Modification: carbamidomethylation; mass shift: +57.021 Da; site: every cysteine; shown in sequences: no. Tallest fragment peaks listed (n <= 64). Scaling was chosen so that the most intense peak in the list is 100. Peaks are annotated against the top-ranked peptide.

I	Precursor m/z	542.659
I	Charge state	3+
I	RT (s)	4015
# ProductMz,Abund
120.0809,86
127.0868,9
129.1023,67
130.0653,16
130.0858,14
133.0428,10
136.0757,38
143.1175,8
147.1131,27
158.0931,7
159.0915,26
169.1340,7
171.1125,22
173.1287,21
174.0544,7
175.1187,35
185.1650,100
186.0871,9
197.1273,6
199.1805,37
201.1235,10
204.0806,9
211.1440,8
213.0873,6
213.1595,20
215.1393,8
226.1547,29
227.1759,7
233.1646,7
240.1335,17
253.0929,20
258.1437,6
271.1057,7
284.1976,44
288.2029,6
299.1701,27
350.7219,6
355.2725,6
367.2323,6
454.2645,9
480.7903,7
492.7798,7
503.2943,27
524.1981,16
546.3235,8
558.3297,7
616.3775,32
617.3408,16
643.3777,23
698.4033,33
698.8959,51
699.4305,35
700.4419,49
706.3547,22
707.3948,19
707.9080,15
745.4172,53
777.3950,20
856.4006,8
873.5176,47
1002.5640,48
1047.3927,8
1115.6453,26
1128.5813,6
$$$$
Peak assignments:
y1 +R 175.1187
y2 +L 288.2029
y4 +NT 503.2943
y5 +I 616.3775
y6 +E 745.4172
y7 +K 873.5176
y8 +E 1002.5640
y9 +L 1115.6453
y9++ 558.3297
y11++ +GL 643.3777
b2 +VI 213.1595
y1-NH3 158.0931
y8-H2O++ 492.7798
y12-H2O++ 698.4033
y12-NH3++ 698.8959
a2 185.1650
int. GLL 284.1976
int. IQG 299.1701
Sequence: VIQGLLEKEINTLR
Confidence in the match: high, 99%
Molecular formula: C72H128N20O22 | Monoisotopic mass: 1624.9512 Da | Source protein: Signal recognition particle receptor subunit beta (DPMN_129425, A0A9D4H4N2) | Protein positions: 577-590 | Organism: Dreissena polymorpha

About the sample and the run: Taxon: Dreissena polymorpha. Proteins were digested with trypsin. These spectra were measured on Q Exactive.